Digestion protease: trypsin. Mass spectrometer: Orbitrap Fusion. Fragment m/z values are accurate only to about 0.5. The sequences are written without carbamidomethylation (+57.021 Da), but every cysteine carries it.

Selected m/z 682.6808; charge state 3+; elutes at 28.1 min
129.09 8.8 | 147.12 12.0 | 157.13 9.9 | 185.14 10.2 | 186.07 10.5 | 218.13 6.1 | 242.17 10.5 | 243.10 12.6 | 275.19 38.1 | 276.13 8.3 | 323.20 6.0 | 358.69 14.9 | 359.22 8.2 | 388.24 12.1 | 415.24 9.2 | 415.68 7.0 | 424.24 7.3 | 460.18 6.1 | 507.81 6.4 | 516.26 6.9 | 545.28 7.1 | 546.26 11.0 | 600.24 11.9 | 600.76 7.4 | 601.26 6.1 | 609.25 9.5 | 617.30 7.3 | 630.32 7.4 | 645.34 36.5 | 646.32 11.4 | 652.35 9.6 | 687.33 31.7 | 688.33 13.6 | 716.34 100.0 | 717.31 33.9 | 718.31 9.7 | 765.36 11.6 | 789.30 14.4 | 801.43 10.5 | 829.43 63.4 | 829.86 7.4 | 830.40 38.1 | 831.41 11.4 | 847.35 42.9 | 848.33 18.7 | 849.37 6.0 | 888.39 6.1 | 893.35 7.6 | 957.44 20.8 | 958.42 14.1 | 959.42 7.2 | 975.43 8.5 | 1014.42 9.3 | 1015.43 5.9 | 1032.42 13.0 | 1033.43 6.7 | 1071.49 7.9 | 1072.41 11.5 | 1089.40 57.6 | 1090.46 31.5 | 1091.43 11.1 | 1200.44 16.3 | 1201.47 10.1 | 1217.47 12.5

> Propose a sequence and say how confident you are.
  M[+15.9949]RELVAIQGGQCGNQIGAK, near certain, 99%

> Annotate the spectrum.
129.09: y1-H2O
147.12: y1
218.13: y2
275.19: y3
323.20: b5 2+
358.69: b6 2+
388.24: y4
424.24: y8 2+
516.26: y5
545.28: y11 2+
546.26: b4
600.24: b11 2+
609.25: y12 2+
617.30: a5
630.32: y6
645.34: b5
646.32: b5 13C
687.33: y7
688.33: y7 13C
716.34: b6
717.31: b6 13C
801.43: a7
829.43: b7
829.86: b15 2+
847.35: y8
848.33: y8 13C
957.44: b8
958.42: b8 13C
975.43: y9
1014.42: b9
1032.42: y10
1033.43: y10 13C
1071.49: b10
1072.41: y11-NH3
1089.40: y11
1090.46: y11 13C
1217.47: y12

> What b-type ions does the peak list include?
b4, b5, b6, b7, b8, b9, b10, b11 and b15.

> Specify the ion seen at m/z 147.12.
The ion at m/z 147.12 is y1, corresponding to the last residue (K), charge 1+.

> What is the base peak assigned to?
It is b6 at m/z 716.34: the first 6 residues (MRELVA), charge 1+.

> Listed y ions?
y1, y2, y3, y4, y5, y6, y7, y8, y9, y10, y11 and y12.